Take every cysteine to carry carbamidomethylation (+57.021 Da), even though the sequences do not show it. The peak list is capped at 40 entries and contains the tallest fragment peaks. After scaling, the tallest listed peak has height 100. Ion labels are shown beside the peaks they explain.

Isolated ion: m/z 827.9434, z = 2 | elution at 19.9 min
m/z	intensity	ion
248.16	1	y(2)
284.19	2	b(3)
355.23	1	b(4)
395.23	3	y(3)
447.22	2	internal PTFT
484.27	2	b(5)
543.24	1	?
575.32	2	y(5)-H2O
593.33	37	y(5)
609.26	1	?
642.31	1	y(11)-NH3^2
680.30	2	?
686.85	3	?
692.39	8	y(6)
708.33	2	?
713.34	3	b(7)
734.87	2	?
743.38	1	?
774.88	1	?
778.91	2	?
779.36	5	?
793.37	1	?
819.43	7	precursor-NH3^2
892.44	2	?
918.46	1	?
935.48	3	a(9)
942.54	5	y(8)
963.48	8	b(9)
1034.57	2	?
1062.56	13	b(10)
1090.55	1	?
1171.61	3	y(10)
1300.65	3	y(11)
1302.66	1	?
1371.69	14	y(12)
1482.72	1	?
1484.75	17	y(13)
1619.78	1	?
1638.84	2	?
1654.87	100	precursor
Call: VALAENDLHVPTFTK
Confidence in the match: 0.99
Modified residues: none
Elemental formula: C75H119N19O23
Calculated monoisotopic mass: 1653.8726 Da
Precursor error: -0.2 ppm
Cleavages seen: 9 of 14
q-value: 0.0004
Precursor neutral mass: 1653.872 Da
Order not fixed by the main ion series: V1-A2, N6-D7, L8-H9, P11-T12, T14-K15

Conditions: Protein digestion was performed with trypsin. The instrument in this experiment was timsTOF Pro.